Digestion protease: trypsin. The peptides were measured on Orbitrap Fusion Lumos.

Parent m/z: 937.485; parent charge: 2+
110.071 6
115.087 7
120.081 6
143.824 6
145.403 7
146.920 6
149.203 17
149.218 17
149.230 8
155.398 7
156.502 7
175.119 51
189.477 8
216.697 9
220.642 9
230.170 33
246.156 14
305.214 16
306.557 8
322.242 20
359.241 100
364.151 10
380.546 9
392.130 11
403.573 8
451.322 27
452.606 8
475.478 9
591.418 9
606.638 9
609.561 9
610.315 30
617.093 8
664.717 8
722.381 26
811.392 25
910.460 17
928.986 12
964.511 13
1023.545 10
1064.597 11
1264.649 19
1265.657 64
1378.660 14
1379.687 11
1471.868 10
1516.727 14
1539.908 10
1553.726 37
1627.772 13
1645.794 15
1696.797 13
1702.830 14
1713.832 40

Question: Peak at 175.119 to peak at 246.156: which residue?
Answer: Measured gap 71.037 versus residue mass 71.037: a match to alanine (A).

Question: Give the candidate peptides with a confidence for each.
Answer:
* [TMTpro]-W[Trp->Kynurenin]DSNVIETFDIAR: 90%

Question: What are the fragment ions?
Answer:
175.12 y1+ +R
246.16 y2+ +A
359.24 y3+ +I
722.38 y6+ +TFD
964.51 y8+ +IE
1264.65 y11+ +SNV
1379.69 y12+ +D
610.32 b2+ +[TMTpro]-W[Trp->Kynurenin]D
811.39 b4+ +SN
910.46 b5+ +V
1023.55 b6+ +I
364.15 internal-TFD
120.08 immonium F
305.21 cleaved tag

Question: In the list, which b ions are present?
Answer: b2, b4, b5 and b6.

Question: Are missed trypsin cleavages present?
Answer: Missed sites: 0.